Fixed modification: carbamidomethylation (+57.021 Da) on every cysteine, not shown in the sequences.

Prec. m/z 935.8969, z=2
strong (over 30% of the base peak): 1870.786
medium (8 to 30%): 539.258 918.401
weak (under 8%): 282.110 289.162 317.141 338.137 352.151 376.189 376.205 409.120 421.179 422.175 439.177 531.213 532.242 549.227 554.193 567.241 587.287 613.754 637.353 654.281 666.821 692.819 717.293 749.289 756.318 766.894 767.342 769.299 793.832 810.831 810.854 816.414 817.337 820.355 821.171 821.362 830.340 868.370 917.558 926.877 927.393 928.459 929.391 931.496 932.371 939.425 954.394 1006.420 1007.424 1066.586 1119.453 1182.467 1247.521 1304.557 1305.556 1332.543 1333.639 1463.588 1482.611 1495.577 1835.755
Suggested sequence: SYSTQGQNSTYDYSNR (99%)
Backbone bonds with an ion: 12 of 15; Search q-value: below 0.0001; Protein's organism: Flavobacterium johnsoniae; Observed mass: 1869.779 Da
Fragment assignments: y2 at 289.162, b3 at 338.137, internal YST at 352.151, y3 at 376.189, b4-H2O at 421.179, b4 at 439.177, y4 at 539.258, b5-H2O at 549.227, b5 at 567.241, y5 at 654.281, y13++ at 767.342, y14++ at 810.854, y6 at 817.337, y7 at 918.401, precursor-H2O++ at 926.877, precursor-NH3++ at 927.393, y9 at 1119.453, y10 at 1247.521, y11 at 1304.557, y11 isotope at 1305.556, b12 at 1332.543, b13 at 1495.577, precursor at 1870.786

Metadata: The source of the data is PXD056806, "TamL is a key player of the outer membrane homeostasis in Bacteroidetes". Source species: Flavobacterium johnsoniae. Digestion protease: trypsin. Recorded on timsTOF Pro.